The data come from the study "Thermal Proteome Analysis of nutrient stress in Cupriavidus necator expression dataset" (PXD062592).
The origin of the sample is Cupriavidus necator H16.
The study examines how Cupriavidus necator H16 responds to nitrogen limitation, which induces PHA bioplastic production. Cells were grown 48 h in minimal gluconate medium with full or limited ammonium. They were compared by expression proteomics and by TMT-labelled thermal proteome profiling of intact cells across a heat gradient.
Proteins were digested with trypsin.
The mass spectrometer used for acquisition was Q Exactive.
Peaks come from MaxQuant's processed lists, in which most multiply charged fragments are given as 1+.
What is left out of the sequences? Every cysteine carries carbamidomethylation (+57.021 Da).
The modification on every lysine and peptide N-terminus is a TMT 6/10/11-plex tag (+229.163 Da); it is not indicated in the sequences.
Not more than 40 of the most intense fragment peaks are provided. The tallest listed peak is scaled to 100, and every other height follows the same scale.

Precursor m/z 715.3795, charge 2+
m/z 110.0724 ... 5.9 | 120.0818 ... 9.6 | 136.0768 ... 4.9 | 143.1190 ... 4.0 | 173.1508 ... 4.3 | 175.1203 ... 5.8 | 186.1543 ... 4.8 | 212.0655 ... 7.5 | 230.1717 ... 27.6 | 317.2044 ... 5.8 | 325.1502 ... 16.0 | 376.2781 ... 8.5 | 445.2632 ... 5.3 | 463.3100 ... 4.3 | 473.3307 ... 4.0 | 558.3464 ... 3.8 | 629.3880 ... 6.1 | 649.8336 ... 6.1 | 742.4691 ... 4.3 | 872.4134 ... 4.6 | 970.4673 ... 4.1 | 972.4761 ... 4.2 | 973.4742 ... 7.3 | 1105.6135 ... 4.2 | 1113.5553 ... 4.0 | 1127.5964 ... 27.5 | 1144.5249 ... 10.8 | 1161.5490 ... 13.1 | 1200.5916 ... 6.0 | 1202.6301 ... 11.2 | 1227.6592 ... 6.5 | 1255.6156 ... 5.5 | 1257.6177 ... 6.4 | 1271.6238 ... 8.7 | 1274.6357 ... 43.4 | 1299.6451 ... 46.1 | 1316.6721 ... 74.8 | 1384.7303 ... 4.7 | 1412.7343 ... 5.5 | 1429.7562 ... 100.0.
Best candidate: SQLTAFLDGNL plus a sodium ion in place of a proton (+21.982 Da), site not determined (outside chance)
Precursor neutral mass: 1428.744 Da
Fragment assignments:
* 120.0818 = imm F
* 230.1717 = whole tag
* 317.2044 = b1
* 445.2632 = b2
* 558.3464 = b3
* 872.4134 = y8
* 1113.5553 = y10
* 1127.5964 = b8
* 1429.7562 = parent